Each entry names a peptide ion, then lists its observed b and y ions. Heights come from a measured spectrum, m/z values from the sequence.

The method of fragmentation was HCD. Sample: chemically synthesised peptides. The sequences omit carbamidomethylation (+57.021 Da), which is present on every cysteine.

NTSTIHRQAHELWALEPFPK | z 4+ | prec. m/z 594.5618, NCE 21
	147.113 : 8 [y1]
	216.098 : 33 [b2]
	244.166 : 18 [y2]
	244.647 : 11 [y4²⁺]
	365.710 : 14 [y6²⁺]
	401.229 : 7 [y7²⁺]
	463.573 : 26 [b12³⁺]
	488.287 : 62 [y4]
	494.269 : 17 [y8²⁺]
	525.599 : 21 [b13³⁺]
	549.278 : 38 [b14³⁺]
	573.792 : 6 [b10²⁺]
	586.973 : 17 [b15³⁺]
	617.329 : 30 [y5]
	620.329 : 6 [y15³⁺]
	629.987 : 29 [b16³⁺]
	638.313 : 20 [b11²⁺]
	691.706 : 13 [y17³⁺]
	694.855 : 53 [b12²⁺]
	720.716 : 100 [y18³⁺]
	730.413 : 42 [y6]
	754.399 : 22 [y19³⁺]
	787.895 : 19 [b13²⁺]
	801.451 : 30 [y7]
	823.413 : 53 [b14²⁺]
	879.955 : 16 [b15²⁺]
	944.477 : 14 [b16²⁺]
	987.530 : 21 [y8]

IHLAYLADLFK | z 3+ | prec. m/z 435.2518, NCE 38
	147.113 : 33 [y1]
	204.136 : 3 [y3²⁺]
	251.150 : 100 [b2]
	294.181 : 57 [y2]
	364.234 : 81 [b3]
	407.265 : 25 [y3]
	435.271 : 47 [b4]
	522.292 : 25 [y4]
	527.303 : 3 [y9²⁺]
	593.329 : 33 [y5]
	598.335 : 26 [b5]
	706.413 : 4 [y6]
	711.419 : 3 [b6]
	897.483 : 1 [b8]

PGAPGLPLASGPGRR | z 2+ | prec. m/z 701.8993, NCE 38
	155.081 : 100 [b2]
	175.119 : 70 [y1]
	226.119 : 73 [b3]
	323.171 : 10 [b4]
	350.696 : 3 [y7²⁺]
	380.193 : 26 [b5]
	455.764 : 45 [y9²⁺]
	485.294 : 4 [y4]
	493.277 : 26 [b6]
	512.307 : 8 [y10²⁺]
	540.817 : 7 [y11²⁺]
	542.316 : 5 [y5]
	589.344 : 92 [y12²⁺]
	624.862 : 15 [y13²⁺]
	629.348 : 10 [y6]
	653.373 : 15 [y14²⁺]
	700.385 : 11 [y7]
	813.469 : 4 [y8]
	910.522 : 66 [y9]
	1023.606 : 4 [y10]
	1080.627 : 7 [y11]
	1177.680 : 18 [y12]
	1228.680 : 9 [b14]

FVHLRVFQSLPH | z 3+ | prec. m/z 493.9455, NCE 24
	156.077 : 15 [y1]
	247.144 : 14 [b2]
	253.130 : 28 [y2]
	384.203 : 13 [b3]
	450.266 : 7 [b7²⁺]
	492.275 : 10 [y8²⁺]
	548.817 : 45 [y9²⁺]
	557.811 : 16 [b9²⁺]
	614.353 : 9 [b10²⁺]
	617.346 : 100 [y10²⁺]
	666.880 : 4 [y11²⁺]

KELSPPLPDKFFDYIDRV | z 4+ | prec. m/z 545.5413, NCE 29
	118.086 : 12 [y1]
	274.187 : 6 [y2]
	278.160 : 10 [b5²⁺]
	326.687 : 15 [b6²⁺]
	389.214 : 7 [y3]
	458.261 : 26 [b4]
	472.238 : 18 [y11³⁺]
	502.298 : 8 [y4]
	555.314 : 63 [b5]
	601.814 : 9 [y9²⁺]
	659.327 : 7 [y10²⁺]
	665.362 : 10 [y5]
	707.854 : 100 [y11²⁺]
	757.898 : 3 [b13²⁺]
	764.396 : 3 [y12²⁺]
	765.451 : 8 [b7]
	780.389 : 7 [y6]
	812.922 : 5 [y13²⁺]
	927.457 : 10 [y7]
	1074.526 : 6 [y8]

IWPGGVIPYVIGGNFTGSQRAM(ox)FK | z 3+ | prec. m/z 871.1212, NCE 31
	147.113 : 3 [y1]
	294.181 : 3 [y2]
	300.171 : 31 [b2]
	512.254 : 2 [y4]
	680.327 : 3 [y12²⁺]
	708.838 : 5 [y13²⁺]
	723.419 : 2 [b7]
	765.380 : 12 [y14²⁺]
	796.413 : 2 [y6]
	814.914 : 6 [y15²⁺]
	940.467 : 4 [y8]
	944.972 : 100 [y17²⁺]
	1001.514 : 16 [y18²⁺]
	1041.515 : 4 [y9]
	1079.559 : 4 [y20²⁺]
	1108.070 : 7 [y21²⁺]
	1156.596 : 27 [y22²⁺]
	1188.583 : 2 [y10]
	1359.647 : 3 [y12]
	1416.669 : 11 [y13]
	1529.753 : 5 [y14]
	1888.937 : 6 [y17]

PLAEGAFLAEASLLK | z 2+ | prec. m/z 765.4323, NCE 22
	147.113 : 36 [y1]
	211.144 : 100 [b2]
	260.197 : 25 [y2]
	282.181 : 64 [b3]
	411.224 : 84 [b4]
	460.313 : 24 [y4]
	468.245 : 25 [b5]
	531.350 : 24 [y5]
	539.282 : 73 [b6]
	686.351 : 51 [b7]
	731.430 : 61 [y7]
	799.435 : 40 [b8]
	844.514 : 55 [y8]
	870.472 : 31 [b9]
	991.582 : 88 [y9]
	1062.619 : 28 [y10]
	1119.641 : 82 [y11]
	1248.683 : 45 [y12]
	1319.721 : 100 [y13]